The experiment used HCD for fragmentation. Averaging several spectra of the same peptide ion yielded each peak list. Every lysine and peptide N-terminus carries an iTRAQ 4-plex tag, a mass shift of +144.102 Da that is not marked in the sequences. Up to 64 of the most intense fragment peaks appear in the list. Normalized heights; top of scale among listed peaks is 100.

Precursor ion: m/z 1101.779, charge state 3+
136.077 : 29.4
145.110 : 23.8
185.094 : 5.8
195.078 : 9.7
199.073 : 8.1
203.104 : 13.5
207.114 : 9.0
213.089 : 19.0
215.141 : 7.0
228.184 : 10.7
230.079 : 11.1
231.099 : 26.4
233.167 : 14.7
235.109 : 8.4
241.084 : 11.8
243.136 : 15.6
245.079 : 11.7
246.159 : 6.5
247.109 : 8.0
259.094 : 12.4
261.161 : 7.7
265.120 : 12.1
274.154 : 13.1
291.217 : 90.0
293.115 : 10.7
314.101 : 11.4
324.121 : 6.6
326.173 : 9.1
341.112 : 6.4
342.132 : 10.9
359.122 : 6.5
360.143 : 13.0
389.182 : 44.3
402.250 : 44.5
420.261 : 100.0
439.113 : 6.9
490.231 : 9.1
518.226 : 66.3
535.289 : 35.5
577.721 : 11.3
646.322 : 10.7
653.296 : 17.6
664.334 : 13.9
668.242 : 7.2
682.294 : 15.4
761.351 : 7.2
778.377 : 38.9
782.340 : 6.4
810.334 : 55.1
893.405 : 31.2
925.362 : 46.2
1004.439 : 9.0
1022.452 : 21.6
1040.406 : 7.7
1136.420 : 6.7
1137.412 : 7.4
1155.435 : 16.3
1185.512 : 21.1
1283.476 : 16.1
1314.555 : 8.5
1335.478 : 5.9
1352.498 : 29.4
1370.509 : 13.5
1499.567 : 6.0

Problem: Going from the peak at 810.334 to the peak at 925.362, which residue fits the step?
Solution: The gap comes to 115.028. The residue that fits is aspartate (D), residue mass 115.027.

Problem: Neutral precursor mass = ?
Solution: Neutral mass = 3 × (m/z − 1.00728) = 3302.315 Da.

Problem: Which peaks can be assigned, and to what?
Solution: y(2) at 420.261 | y(1) at 291.217 | b(3) at 518.226 | b(5) at 810.334 | b(6) at 925.362 | y(2)-18 at 402.250 | b(2) at 389.182 | y(5) at 778.377 | y(3) at 535.289 | y(6) at 893.405 | imm Y at 136.077 | b(10)-18 at 1352.498 | int ET at 231.099 | whole tag at 145.110 | y(7) at 1022.452 | y(8) at 1185.512 | int ET-18 at 213.089 | b(9) at 1283.476 | int LE at 243.136 | int FL-28 at 233.167 | y(4) at 664.334 | int ET-28 at 203.104 | b(10) at 1370.509 | b(1) at 274.154 | int ETE at 360.143 | int EE at 259.094 | int EY-28 at 265.120 | int EE-18 at 241.084 | int DE at 245.079 | int DN at 230.079 | int ETE-18 at 342.132 | y(4)-18 at 646.322 | int EY at 293.115 | a(3) at 490.231 | y(7)-18 at 1004.439 | int SF-28 at 207.114 | y(9) at 1314.555 | int SF at 235.109 | int FL at 261.161 | b(8)-17 at 1137.412 | y(5)-17 at 761.351 | int LE-28 at 215.141 | b(8)-18 at 1136.420 | int EDN at 359.122 | a(1) at 246.159 | a(5) at 782.340 | int EDN-18 at 341.112 | b(11)-18 at 1499.567

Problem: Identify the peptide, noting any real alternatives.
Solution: EDEYEDNDESFLETEEYEDNEDEK
Chance of being right: 99%
Close rivals: n/a

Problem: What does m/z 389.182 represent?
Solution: The signal at m/z 389.182 corresponds to b(2), namely the first 2 residues (ED), charge 1+.

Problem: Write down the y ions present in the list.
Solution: y1, y2, y3, y4, y5, y6, y7, y8 and y9.